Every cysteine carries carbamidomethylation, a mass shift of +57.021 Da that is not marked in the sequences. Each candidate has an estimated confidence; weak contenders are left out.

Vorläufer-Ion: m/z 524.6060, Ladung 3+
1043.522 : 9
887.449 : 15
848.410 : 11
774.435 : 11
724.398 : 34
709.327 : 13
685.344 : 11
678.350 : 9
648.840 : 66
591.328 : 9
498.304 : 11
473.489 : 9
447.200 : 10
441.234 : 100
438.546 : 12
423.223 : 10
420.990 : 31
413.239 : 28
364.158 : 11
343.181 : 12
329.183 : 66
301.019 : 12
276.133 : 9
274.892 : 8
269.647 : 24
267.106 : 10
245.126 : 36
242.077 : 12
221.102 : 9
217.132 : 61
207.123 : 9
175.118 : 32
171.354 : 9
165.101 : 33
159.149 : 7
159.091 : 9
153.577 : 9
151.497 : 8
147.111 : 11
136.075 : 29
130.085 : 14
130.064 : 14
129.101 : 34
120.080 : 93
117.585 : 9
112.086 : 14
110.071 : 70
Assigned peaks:
y1 147.111
y4 498.304
y6 724.398
y7 887.449
b3 441.234
b4^2 269.647
b5 685.344
b5^2 343.181
b6 848.410
y1-H2O 129.101
y1-NH3 130.085
b3-H2O 423.223
a3 413.239
int(PF-CO) 217.132
int(PF) 245.126
int(EH) 267.106
int(PEH) 364.158
Imm-H 110.071
Imm-R-NH3 112.086
Imm-F 120.080
Imm-Y 136.075
What it could be:
* RFHPFYPEHTLK (0.99)
Theoretical neutral mass: 1570.8045 Da; Bond coverage: 6 of 11; Organism: Nitrospira moscoviensis; Precursor neutral mass: 1570.796 Da

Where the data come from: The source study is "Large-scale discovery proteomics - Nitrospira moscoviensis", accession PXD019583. In terms of species, the sample is from Nitrospira moscoviensis. The sample: run type: fraction series; strain: M-1; genome: NZ_CP011801.1; material: cells; medium: NOB mineral salts medium with nitrite; setting: membrane bioreactor, steady state; extract: soluble protein fraction, high pH reversed-phase fractionated; fraction: high pH fraction 6. Digested with trypsin. Instrument | Q Exactive.